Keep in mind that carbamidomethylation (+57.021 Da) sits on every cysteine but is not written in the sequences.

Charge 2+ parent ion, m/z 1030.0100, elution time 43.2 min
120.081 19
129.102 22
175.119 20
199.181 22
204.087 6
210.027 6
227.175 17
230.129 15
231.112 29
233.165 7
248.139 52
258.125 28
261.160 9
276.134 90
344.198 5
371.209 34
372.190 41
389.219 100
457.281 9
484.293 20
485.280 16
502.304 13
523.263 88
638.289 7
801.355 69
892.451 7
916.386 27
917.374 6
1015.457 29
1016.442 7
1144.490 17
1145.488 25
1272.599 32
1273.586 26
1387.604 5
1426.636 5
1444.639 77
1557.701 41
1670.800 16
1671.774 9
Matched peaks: imm(F) at 120.081 | y1 at 175.119 | internal II-CO at 199.181 | internal II at 227.175 | internal FI-CO at 233.165 | a2 at 248.139 | b2-H2O at 258.125 | internal FI at 261.160 | b2 at 276.134 | b3-H2O at 371.209 | b3-NH3 at 372.190 | b3 at 389.219 | b4-H2O at 484.293 | b4-NH3 at 485.280 | b4 at 502.304 | y4 at 523.263 | y5 at 638.289 | y6 at 801.355 | y15^2 at 892.451 | y7 at 916.386 | y8 at 1015.457 | y9 at 1144.490 | y10 at 1272.599 | y11 at 1387.604 | y12-H2O at 1426.636 | y12 at 1444.639 | y13 at 1557.701 | y14 at 1670.800
Candidate: QFIILGDKEVDYDSNFR
Posterior probability: 0.99
PTMs: none; Monoisotopic mass: 2058.0058 Da; Share of listed intensity explained: 85%; Protein match: Dynein axonemal heavy chain 10 (DNAH10, Q8IVF4); Protein positions: 3507-3523; Stretches of unproven order: Q1-F2, S14-F16

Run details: Organism(s): Homo sapiens. The sample: material: ejaculated spermatozoa. Proteins were proteolysed with trypsin. Fragmentation was done with HCD.